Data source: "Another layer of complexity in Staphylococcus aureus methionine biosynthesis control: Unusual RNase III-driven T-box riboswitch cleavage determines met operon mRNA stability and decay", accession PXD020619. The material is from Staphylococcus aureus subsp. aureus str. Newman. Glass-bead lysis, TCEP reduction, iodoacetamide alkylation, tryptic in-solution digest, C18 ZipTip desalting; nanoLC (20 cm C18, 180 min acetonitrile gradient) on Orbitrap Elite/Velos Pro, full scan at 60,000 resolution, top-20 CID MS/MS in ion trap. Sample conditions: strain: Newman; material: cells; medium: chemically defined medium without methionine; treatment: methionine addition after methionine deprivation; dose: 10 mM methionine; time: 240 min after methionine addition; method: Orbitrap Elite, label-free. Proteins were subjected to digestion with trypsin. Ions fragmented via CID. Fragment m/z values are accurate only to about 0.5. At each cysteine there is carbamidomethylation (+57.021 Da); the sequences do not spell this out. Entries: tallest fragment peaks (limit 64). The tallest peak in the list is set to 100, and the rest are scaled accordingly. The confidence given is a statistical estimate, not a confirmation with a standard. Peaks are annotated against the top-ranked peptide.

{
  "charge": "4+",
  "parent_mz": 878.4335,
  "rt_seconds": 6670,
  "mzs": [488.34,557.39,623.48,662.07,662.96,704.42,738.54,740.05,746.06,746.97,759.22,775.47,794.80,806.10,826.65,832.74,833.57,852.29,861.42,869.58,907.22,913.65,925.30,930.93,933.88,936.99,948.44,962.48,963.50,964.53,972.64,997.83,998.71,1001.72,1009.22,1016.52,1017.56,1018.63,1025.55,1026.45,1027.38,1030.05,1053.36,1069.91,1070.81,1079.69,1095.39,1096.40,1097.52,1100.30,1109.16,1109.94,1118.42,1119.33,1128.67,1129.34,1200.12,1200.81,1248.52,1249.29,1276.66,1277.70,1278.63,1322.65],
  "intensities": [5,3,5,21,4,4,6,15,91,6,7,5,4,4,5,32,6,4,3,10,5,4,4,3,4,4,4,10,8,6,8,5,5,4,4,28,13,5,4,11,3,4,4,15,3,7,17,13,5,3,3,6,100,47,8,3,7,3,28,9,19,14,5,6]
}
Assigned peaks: y4 488.34; b5 623.48; y12^2 662.07; y6 704.42; b6 738.54; y22^3 746.06; y7 775.47; y24^3 832.74; b7 869.58; y18^2 962.48; b8 1016.52; b8 isotope 1017.56; b19^2 or y20^2 1026.45; y21^2 1069.91; b20^2 1095.39; y22^2 1118.42; y24^2 or a10 1248.52; b10 1276.66; b10 isotope 1277.70; y12 1322.65
Proposed sequence: KFYALDMFPYPSGAGLHVGHPEGYTATDIISR (almost certain, 99%)
Modified residues: none; Formula: C162H236N40O46S; Precursor mass error: -0.8 ppm; Bonds covered: 11 of 31; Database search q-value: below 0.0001; Source protein: Leucine--tRNA ligase (leuS, A6QHU1); Residues: 33-64; Species: Staphylococcus aureus; Neutral mass: 3509.705 Da; Order not fixed by the main ion series: K1-L5, P9-Y10, S12-A14, G15-H20, P21-T25, T27-D28, I29-R32